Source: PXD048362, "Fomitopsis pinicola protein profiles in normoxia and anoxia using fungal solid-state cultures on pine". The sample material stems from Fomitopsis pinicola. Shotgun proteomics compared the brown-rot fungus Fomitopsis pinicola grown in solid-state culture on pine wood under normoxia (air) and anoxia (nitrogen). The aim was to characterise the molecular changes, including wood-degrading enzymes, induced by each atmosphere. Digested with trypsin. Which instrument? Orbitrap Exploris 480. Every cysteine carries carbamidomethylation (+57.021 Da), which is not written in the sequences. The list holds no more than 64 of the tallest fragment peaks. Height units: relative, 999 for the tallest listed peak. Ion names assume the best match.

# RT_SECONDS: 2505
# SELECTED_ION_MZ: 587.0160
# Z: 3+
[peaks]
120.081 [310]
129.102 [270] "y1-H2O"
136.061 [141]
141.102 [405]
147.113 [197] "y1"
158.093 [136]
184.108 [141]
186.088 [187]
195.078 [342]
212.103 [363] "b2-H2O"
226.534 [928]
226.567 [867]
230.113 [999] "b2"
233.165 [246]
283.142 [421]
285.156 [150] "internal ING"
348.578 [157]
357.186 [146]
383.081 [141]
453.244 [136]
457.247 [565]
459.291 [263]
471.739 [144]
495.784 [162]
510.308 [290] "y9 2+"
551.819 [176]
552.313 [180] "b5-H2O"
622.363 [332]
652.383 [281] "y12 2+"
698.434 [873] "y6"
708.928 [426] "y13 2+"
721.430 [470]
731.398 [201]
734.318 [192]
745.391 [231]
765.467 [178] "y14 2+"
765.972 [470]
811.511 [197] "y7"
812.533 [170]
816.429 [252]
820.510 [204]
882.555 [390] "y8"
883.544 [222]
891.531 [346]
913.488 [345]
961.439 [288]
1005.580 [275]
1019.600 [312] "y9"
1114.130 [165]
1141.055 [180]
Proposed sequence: TQIINGLHALPGQIRK, 99%
Error: -0.2 ppm
Intensity explained: 33%
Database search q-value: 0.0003
Observed mass: 1758.026 Da
Residues the ladder does not order: T1-Q2, N5-L7, P11-R15
Another precursor seems to contribute: APNAVVYAQLK [z=2] - b3 283.142, b5 453.244, y4 459.291, y6 721.430, y8 891.531